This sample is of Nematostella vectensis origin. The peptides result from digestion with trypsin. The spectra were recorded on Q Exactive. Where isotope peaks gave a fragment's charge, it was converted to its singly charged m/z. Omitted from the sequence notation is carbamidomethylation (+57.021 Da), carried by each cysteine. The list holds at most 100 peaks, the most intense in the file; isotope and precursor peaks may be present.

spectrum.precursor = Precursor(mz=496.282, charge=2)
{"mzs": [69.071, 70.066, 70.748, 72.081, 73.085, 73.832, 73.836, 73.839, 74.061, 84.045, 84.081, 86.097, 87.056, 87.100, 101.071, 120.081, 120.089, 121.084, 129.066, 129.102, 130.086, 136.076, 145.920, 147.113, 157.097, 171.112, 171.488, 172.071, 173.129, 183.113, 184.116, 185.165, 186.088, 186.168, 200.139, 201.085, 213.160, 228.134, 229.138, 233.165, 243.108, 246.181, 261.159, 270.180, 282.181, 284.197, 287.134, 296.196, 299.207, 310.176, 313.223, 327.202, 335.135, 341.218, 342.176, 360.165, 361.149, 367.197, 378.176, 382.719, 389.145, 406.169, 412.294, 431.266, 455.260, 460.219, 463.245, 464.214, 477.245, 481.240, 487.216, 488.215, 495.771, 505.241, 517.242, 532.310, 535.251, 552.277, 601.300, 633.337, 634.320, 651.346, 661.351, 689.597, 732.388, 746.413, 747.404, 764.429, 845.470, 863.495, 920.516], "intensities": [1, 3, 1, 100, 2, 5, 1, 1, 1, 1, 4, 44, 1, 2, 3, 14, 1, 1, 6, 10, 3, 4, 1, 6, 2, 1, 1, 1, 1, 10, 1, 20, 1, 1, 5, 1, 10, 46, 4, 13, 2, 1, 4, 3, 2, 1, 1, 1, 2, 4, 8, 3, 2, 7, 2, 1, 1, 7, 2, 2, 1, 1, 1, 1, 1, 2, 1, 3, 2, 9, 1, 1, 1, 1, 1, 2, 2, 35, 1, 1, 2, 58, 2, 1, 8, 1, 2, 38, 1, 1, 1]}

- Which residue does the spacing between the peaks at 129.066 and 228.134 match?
  A gap of 99.068 fits valine (V), residue mass 99.068.

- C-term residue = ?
  Residue: lysine (K).

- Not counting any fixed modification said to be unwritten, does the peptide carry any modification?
  No, none.

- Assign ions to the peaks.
  y1 147.113; y2 310.176; y3 367.197; y4 481.240; y5 552.277; y6 651.346; y7 764.429; y7 2+ 382.719; y8 863.495; y9 920.516; b2 129.066; b3 228.134; b4 341.218; y1-H2O 129.102; y1-NH3 130.086; y4-NH3 464.214; y5-NH3 535.251; y6-NH3 634.320; y7-NH3 747.404; a2 101.071; a3 200.139; a4 313.223; internal GV 157.097; internal VA 171.112; internal NG 172.071; internal VI-CO 185.165; internal AN 186.088; internal VI 213.160; internal ANG 243.108; internal GVI 270.180; internal IVA 284.197; internal NGY 335.135; internal VANG 342.176; internal ANGY 406.169; immonium V 72.081; immonium K-NH3 84.081; immonium L/I 86.097; immonium N 87.056; immonium Y 136.076; immonium V 13C 73.085; immonium L/I 13C 87.100; internal VI-CO 13C 186.168; b3 13C 229.138

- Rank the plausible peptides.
  - AGVIVANGYK (prob. 0.99)

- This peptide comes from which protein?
  3-keto-disaccharide hydrolase domain-containing protein (NEMVEDRAFT_v1g246689, A7SQ30), residues 181 to 190.